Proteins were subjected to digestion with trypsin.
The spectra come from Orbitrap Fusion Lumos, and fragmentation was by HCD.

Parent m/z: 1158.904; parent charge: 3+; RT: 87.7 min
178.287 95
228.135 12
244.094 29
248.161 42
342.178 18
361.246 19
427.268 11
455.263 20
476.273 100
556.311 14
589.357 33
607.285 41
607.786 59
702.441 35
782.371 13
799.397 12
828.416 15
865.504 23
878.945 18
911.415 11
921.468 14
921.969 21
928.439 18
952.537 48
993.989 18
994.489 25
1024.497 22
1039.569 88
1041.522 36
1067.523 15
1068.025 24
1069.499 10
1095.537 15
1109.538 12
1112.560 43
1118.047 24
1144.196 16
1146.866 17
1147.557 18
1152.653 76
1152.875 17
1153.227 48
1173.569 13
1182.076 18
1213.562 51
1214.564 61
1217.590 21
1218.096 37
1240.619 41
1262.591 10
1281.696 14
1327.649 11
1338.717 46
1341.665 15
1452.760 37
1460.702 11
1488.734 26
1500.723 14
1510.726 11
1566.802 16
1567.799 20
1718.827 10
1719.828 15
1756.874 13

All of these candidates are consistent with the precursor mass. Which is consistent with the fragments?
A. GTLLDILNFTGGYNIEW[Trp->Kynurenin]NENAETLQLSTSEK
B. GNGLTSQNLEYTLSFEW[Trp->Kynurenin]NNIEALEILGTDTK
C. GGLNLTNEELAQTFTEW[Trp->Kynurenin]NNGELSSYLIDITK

Answer: C
Matched b and y fragment ions: 1 for A, 2 for B and 33 for C.

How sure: 90%
Peak identities: y2 = 248.161, y3 = 361.246, y4 = 476.273, y5 = 589.357, y6 = 702.441, y7 = 865.504, y8 = 952.537, y9 = 1039.569, y10 = 1152.653, y11 = 1281.696, y12 = 1338.717, y13 = 1452.760, y14 = 1566.802, y15 = 1756.874, y15^2+ = 878.945, y17^2+ = 993.989, y18^2+ = 1067.523, y19^2+ = 1118.047, y20^2+ = 1182.076, y21^2+ = 1217.590, y26^2+ = 1510.726, b3 = 228.135, b4 = 342.178, b5 = 455.263, b6 = 556.311, b8 = 799.397, b9 = 928.439, b10 = 1041.522, b11 = 1112.560, b12 = 1240.619, b13 = 1341.665, b14 = 1488.734, b16 = 1718.827, y19-17^2+ = 1109.538, y20-17^2+ = 1173.569, b8-17 = 782.371, b9-17 = 911.415, b10-17 = 1024.497, b11-17 = 1095.537, a5 = 427.268, parent-17^3+ = 1153.227, int. NE = 244.094, y17^2+ isotope = 994.489, y18^2+ isotope = 1068.025, y21^2+ isotope = 1218.096, y14 isotope = 1567.799, b16 isotope = 1719.828